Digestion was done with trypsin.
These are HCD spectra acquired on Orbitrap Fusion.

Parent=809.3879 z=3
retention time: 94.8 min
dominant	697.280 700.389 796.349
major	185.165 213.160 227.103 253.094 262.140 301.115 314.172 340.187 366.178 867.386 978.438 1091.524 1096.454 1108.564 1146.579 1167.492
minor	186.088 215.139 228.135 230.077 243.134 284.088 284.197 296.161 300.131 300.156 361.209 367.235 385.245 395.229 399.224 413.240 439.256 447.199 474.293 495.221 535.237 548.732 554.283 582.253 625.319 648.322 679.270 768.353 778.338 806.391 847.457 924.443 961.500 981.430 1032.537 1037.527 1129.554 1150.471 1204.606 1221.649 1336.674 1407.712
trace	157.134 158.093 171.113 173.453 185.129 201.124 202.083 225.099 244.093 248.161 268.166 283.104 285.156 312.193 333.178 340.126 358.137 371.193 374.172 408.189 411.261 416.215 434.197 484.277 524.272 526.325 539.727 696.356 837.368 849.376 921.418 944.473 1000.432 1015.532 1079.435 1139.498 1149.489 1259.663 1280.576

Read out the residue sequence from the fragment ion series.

Converting the precursor at m/z 809.3879 (3+) to neutral mass gives 2425.142 Da.

The y series is read from the C-terminus and starts from water plus a proton (19.018):
y2 262.140: +243.122 = maybe D + K, or R + S; order not shown
y3 361.209: +99.069 = V
y4 474.293: +113.084 = L/I
y6 700.389: +226.096 = maybe E + P; order not shown
y7 847.457: +147.068 = F
y8 961.500: +114.043 = N
y9 1032.537: +71.037 = A
y10 1146.579: +114.042 = N
y11 1259.663: +113.084 = L/I
MH+ minus the last y ion: 1166.49 = residues not identified by this step

Take a proton (1.007) as the start and read the b series from the N-terminus:
b2 253.094: +252.087 = maybe D + H; order not shown
b3 366.178: +113.084 = L/I
b4 495.221: +129.043 = E
b5 582.253: +87.032 = S
b6 697.280: +115.027 = D
b7 796.349: +99.069 = V
b8 867.386: +71.037 = A
b9 981.430: +114.044 = N
b10 1096.454: +115.024 = D
b11 1167.492: +71.038 = A
b12 1280.576: +113.084 = L/I

From these steps alone: [252.087 Da]LESDVANDALNANF[226.096 Da]LV[243.122 Da]. I and L are not distinguished.

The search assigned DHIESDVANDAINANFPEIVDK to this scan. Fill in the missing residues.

252.087 = DH (calculated 252.086)
226.096 = PE (calculated 226.095)
243.122 = DK (calculated 243.122)
Calculated mass 2425.140 Da; observed 2425.142 Da.

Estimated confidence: confident
Peak labels:
700.39 → y6
796.35 → b7
697.28 → b6
253.09 → b2
867.39 → b8
1167.49 → b11
366.18 → b3
1146.58 → y10
340.19 → int PEI
262.14 → y2
185.17 → int IV-CO
213.16 → int IV
1096.45 → b10
227.10 → int PE
301.12 → int AND
961.50 → y8
847.46 → y7
243.13 → int IE
495.22 → b4
186.09 → int AN
361.21 → y3
300.16 → int DAI
548.73 → b10++
215.14 → int IE-CO
230.08 → int ND
474.29 → y4
554.28 → int PEIVD
1032.54 → y9
439.26 → int PEIV
768.35 → a7
582.25 → b5
679.27 → b6-H2O
447.20 → int NANF
1150.47 → b11-NH3
981.43 → b9
228.14 → int IN
1129.55 → y10-NH3
778.34 → b7-H2O
300.13 → int NAN
202.08 → int ND-CO
1259.66 → y11
185.13 → int AI
374.17 → int FPE
158.09 → int AN-CO
434.20 → b8++
849.38 → b8-H2O
171.11 → int VA
157.13 → int AI-CO
1149.49 → b11-H2O
285.16 → int VAN
1079.44 → b10-NH3
225.10 → a2
539.73 → b10-H2O++
944.47 → y8-NH3
1280.58 → b12
1139.50 → a11